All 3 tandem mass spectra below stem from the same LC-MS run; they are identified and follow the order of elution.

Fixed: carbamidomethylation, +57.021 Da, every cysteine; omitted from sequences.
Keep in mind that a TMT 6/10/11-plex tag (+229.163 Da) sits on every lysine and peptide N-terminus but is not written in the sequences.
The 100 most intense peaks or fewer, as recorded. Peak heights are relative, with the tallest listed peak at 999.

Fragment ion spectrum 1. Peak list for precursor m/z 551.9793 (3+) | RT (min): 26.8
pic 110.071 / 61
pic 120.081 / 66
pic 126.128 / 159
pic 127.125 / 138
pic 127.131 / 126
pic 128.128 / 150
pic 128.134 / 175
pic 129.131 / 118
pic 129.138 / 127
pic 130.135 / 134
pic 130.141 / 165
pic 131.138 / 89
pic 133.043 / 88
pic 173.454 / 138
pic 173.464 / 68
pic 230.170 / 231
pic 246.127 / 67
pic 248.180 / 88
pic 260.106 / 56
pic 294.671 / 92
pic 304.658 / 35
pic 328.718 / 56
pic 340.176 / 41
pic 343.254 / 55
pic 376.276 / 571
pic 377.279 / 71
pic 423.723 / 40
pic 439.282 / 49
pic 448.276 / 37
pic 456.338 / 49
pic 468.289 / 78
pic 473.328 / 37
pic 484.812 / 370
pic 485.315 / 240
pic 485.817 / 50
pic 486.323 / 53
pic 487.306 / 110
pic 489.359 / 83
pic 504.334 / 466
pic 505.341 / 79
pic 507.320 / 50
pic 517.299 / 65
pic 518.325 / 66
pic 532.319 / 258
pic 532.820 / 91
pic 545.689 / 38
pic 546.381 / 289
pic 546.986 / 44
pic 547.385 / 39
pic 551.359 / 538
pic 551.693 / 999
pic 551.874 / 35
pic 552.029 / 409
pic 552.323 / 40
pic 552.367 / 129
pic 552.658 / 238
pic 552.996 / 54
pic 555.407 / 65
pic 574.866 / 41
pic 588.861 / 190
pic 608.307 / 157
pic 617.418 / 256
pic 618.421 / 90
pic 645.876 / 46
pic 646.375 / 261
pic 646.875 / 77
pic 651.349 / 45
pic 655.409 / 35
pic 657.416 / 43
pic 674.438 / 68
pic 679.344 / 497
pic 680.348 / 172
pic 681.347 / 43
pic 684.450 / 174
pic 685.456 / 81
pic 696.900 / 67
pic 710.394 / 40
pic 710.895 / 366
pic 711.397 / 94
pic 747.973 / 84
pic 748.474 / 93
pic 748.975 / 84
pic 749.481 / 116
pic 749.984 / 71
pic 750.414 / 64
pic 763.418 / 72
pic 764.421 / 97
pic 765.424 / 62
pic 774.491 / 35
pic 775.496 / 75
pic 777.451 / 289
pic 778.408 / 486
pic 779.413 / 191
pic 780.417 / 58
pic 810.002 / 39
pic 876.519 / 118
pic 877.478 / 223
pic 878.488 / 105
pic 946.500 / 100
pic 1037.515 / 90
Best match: FACAVVCIQK (very high)
Calculated mass: 1652.9148 Da
Error: +0.8 ppm
Protein's organism: Homo sapiens
Neutral mass: 1652.916 Da
Assigned peaks: 376.276 (y1) | 679.344 (b4) | 778.408 (b5) | 504.334 (y2) | 777.451 (y4) | 617.418 (y3) | 230.170 (intact tag) | 877.478 (b6) | 779.413 (b5 isotope) | 128.134 (reporter ion) | 680.348 (b4 isotope) | 130.141 (reporter ion) | 126.128 (reporter ion) | 608.307 (b3) | 128.128 (reporter ion) | 127.125 (reporter ion) | 130.135 (reporter ion) | 129.138 (reporter ion) | 127.131 (reporter ion) | 129.131 (reporter ion) | 876.519 (y5) | 487.306 (y2-NH3) | 878.488 (b6 isotope) | 1037.515 (b7) | 618.421 (y3 isotope) | 131.138 (reporter ion) | 133.043 (C(cam) immonium) | 505.341 (y2 isotope) | 377.279 (y1 isotope) | 120.081 (F immonium) | 750.414 (a5) | 780.417 (b5 2nd isotope) | 486.323 (y2-H2O) | 651.349 (a4) | 681.347 (b4 2nd isotope) | 448.276 (b2)

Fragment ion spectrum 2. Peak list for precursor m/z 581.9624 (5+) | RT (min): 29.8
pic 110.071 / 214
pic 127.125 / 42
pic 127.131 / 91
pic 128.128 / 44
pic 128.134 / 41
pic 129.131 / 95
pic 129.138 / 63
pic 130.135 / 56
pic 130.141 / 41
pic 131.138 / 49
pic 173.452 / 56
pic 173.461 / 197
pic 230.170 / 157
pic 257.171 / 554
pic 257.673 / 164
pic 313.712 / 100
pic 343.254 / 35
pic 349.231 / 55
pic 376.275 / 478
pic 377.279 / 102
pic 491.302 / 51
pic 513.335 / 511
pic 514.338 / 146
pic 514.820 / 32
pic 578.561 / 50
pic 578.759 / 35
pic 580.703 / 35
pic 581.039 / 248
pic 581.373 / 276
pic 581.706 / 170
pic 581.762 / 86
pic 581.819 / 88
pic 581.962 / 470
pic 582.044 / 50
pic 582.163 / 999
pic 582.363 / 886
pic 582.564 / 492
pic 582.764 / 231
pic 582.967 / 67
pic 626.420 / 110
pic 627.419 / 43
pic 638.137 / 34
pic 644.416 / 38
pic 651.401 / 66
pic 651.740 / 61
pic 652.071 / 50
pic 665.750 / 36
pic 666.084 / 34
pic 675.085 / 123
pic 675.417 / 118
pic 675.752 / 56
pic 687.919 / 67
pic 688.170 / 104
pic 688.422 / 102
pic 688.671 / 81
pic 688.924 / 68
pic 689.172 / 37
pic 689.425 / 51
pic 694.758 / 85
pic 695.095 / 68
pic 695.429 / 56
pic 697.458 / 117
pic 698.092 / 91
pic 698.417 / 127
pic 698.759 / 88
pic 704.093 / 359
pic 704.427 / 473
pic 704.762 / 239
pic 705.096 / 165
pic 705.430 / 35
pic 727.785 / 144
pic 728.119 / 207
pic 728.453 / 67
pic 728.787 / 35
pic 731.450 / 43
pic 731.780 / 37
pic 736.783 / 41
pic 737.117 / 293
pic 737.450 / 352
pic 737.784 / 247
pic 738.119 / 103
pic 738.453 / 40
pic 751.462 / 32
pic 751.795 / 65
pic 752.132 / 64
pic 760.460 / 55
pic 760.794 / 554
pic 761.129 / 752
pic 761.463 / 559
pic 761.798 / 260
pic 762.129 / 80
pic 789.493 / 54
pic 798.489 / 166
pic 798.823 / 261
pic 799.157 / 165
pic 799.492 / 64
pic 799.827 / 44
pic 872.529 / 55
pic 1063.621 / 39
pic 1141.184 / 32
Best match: ILSTIDRELLKPNASVALHK (very high)
Calculated mass: 2904.7733 Da
Error: +0.8 ppm
Protein's organism: Homo sapiens
Neutral mass: 2904.776 Da
Assigned peaks: 582.163 (parent^5 isotope) | 582.363 (parent^5 2nd isotope) | 761.129 (b17+++ isotope) | 761.463 (b17+++ 2nd isotope) | 257.171 (y2++) | 760.794 (b17+++) | 513.335 (y2) | 582.564 (parent^5 3rd isotope) | 376.275 (y1) | 704.427 (b15+++ isotope) | 581.962 (parent^5) | 704.093 (b15+++) | 737.450 (b16+++ isotope) | 737.117 (b16+++) | 798.823 (b18+++ isotope) | 761.798 (b17+++ 3rd isotope) | 737.784 (b16+++ 2nd isotope) | 704.762 (b15+++ 2nd isotope) | 110.071 (H immonium) | 798.489 (b18+++) | 705.096 (b15+++ 3rd isotope) | 799.157 (b18+++ 2nd isotope) | 257.673 (y2++ isotope) | 230.170 (intact tag) | 514.338 (y2 isotope) | 675.085 (b14+++) | 675.417 (b14+++ isotope) | 697.458 (y4) | 626.420 (y3) | 738.119 (b16+++ 3rd isotope) | 377.279 (y1 isotope) | 313.712 (y3++) | 129.131 (reporter ion) | 127.131 (reporter ion) | 651.401 (b13+++) | 799.492 (b18+++ 3rd isotope) | 129.138 (reporter ion) | 651.740 (b13+++ isotope) | 675.752 (b14+++ 2nd isotope) | 130.135 (reporter ion) | 349.231 (y4++) | 872.529 (b6) | 652.071 (b13+++ 2nd isotope) | 578.561 (parent-NH3^5) | 131.138 (reporter ion) | 128.128 (reporter ion) | 627.419 (y3 isotope) | 127.125 (reporter ion) | 130.141 (reporter ion) | 128.134 (reporter ion) | 644.416 (b4) | 578.759 (parent-NH3^5 isotope) | 343.254 (b1) | 514.820 (b7++)

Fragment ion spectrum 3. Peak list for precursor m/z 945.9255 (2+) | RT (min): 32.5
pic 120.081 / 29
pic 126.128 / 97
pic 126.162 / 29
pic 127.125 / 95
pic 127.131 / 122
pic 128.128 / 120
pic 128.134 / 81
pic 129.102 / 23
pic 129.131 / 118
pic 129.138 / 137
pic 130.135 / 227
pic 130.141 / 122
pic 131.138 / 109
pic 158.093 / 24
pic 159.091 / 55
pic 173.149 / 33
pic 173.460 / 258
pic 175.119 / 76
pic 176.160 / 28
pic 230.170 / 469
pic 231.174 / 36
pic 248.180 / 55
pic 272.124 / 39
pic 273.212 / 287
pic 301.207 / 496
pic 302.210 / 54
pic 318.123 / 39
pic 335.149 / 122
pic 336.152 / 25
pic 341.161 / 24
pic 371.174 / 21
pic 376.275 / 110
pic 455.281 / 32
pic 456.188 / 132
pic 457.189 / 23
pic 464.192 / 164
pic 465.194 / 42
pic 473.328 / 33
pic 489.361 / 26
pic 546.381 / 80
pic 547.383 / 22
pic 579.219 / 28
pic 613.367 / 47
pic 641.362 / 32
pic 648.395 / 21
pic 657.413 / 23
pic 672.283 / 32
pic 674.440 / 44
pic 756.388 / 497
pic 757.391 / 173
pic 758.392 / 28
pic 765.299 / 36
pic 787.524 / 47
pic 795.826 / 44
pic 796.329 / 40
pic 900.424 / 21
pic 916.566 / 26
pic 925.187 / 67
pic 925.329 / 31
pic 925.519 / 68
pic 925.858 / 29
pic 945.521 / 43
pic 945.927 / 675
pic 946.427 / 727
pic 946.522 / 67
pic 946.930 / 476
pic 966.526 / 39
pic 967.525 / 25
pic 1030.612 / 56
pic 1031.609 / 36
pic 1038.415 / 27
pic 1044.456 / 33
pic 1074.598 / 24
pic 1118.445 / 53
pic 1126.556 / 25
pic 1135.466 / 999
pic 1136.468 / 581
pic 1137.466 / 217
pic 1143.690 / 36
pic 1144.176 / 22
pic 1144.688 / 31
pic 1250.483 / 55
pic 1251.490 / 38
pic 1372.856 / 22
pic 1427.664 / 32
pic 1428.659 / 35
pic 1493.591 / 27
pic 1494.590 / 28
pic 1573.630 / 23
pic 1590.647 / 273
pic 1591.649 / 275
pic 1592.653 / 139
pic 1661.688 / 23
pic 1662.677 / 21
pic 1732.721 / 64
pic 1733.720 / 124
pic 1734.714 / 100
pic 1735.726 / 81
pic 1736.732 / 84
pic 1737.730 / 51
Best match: APGWDPLCWDECR (very high)
Calculated mass: 1889.8392 Da
Error: -1.4 ppm
Protein's organism: Homo sapiens
Neutral mass: 1889.836 Da
Assigned peaks: 1135.466 (y8) | 946.427 (parent++ isotope) | 945.927 (parent++) | 1136.468 (y8 isotope) | 756.388 (b5) | 301.207 (b1) | 946.930 (parent++ 2nd isotope) | 230.170 (intact tag) | 273.212 (a1) | 1591.649 (y12 isotope) | 1590.647 (y12) | 130.135 (reporter ion) | 1137.466 (y8 2nd isotope) | 757.391 (b5 isotope) | 464.192 (y3) | 1592.653 (y12 2nd isotope) | 129.138 (reporter ion) | 456.188 (PGWD internal) | 335.149 (y2) | 127.131 (reporter ion) | 130.141 (reporter ion) | 128.128 (reporter ion) | 129.131 (reporter ion) | 131.138 (reporter ion) | 126.128 (reporter ion) | 127.125 (reporter ion) | 128.134 (reporter ion) | 175.119 (y1) | 159.091 (W immonium) | 1250.483 (y9) | 302.210 (b1 isotope) | 1118.445 (y8-NH3) | 613.367 (a4) | 795.826 (y12++) | 465.194 (y3 isotope) | 796.329 (y12++ isotope) | 966.526 (b7) | 318.123 (y2-NH3) | 1251.490 (y9 isotope) | 231.174 (intact tag isotope) | 765.299 (y5) | 1428.659 (b10 isotope) | 641.362 (b4) | 455.281 (b3) | 672.283 (PLCWD internal) | 1427.664 (b10) | 925.329 (y6) | 579.219 (y4) | 758.392 (b5 2nd isotope) | 1494.590 (y11 isotope) | 1493.591 (y11) | 1038.415 (y7) | 336.152 (y2 isotope) | 967.525 (b7 isotope) | 1126.556 (b8) | 341.161 (PGW internal) | 158.093 (y1-NH3) | 457.189 (PGWD internal isotope) | 1573.630 (y12-NH3) | 371.174 (PLC internal)

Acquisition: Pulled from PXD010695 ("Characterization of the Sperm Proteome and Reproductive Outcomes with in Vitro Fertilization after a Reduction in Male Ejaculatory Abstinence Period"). Taxonomy: Homo sapiens. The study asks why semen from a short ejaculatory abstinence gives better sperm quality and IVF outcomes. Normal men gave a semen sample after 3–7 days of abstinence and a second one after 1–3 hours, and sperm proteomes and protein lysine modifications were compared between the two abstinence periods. Proteolysis: trypsin. Which instrument and fragmentation? Orbitrap Fusion and HCD.